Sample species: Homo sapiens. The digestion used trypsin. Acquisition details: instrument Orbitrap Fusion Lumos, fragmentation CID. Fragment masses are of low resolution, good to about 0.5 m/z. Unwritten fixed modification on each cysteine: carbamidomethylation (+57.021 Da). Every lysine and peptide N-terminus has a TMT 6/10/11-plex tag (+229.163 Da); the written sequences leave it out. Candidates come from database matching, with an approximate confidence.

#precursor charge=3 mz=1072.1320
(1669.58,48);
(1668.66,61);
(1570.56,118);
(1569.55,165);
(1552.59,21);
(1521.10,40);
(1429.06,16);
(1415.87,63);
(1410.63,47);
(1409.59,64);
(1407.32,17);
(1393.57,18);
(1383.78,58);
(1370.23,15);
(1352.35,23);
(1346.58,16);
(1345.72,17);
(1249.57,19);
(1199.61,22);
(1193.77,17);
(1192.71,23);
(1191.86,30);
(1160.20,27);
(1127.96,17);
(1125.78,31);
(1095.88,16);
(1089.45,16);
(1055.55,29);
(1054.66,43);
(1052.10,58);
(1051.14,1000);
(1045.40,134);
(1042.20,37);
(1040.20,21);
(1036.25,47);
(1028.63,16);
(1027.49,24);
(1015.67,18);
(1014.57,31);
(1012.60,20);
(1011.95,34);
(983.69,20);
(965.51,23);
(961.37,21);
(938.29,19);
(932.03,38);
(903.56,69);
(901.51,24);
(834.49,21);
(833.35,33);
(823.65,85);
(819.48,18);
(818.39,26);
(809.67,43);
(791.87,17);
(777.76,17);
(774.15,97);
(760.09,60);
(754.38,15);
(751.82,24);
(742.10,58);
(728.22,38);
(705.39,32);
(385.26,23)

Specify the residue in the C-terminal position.
Arginine, R.

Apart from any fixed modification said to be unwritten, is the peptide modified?
Yes, this peptide has oxidation on M4.

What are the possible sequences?
EAQM[+15.9949]IFLNCGHVCCCQQCCQPLR (prob. 0.99)

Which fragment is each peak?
[(385.26, "y3"), (833.35, "y6"), (961.37, "y7"), (1089.45, "y8"), (1569.55, "y11"), (1668.66, "y12"), (932.03, "y14++"), (1011.95, "y15++"), (818.39, "b5"), (965.51, "b6"), (774.15, "b11++"), (823.65, "b12++"), (983.69, "b14++"), (1552.59, "y11-NH3"), (834.49, "y6 isotope"), (1570.56, "y11 isotope"), (1669.58, "y12 isotope")]

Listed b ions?
b5, b6, b11, b12 and b14.